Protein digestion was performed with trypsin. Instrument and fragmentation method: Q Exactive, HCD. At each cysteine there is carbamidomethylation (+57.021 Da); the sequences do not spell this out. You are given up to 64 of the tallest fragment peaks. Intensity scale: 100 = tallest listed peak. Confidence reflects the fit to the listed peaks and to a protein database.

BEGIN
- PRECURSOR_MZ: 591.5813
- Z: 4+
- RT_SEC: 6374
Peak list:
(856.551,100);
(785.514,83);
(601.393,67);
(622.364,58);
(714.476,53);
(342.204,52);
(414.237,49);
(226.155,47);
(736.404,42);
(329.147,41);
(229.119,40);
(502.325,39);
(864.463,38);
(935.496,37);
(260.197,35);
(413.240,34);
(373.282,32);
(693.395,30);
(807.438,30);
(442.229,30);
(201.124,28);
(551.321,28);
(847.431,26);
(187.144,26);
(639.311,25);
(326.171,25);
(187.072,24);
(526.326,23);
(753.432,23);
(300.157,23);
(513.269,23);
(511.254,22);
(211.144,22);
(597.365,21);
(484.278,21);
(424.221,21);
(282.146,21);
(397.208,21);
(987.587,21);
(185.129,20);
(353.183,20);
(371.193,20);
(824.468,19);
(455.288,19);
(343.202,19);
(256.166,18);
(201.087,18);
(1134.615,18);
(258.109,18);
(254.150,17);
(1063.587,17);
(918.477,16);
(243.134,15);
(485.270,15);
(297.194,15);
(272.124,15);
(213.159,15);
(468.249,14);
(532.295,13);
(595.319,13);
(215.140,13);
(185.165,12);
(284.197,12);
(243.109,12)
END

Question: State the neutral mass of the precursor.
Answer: The neutral mass is 2362.296 Da, from (m/z − 1.00728) × 4.

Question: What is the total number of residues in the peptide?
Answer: 23 amino acid residues.

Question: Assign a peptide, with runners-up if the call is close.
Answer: AAEGIAPKPLDANQMAALVELLK
Estimated confidence: 0.99
Runners-up: none

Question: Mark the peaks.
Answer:
y3++	187.144
internal-AAL	256.166
internal-AEG	258.109
y2	260.197
b3	272.124
internal-EGI-H2O	282.146
internal-ALV	284.197
internal-APK	297.194
internal-EGI	300.157
internal-PLD	326.171
b4	329.147
internal-LVE	342.204
internal-AEGI	371.193
y3	373.282
internal-PLDA	397.208
internal-ALVE	413.240
a5	414.237
b5-H2O	424.221
b5	442.229
internal-LVEL	455.288
a6	485.270
y4	502.325
internal-PLDAN	511.254
b6	513.269
b11++	532.295
internal-PKPLD	551.321
y5	601.393
internal-PLDANQ	639.311
y6	714.476
y7	785.514
y8	856.551
y9	987.587
b11	1063.587
b12	1134.615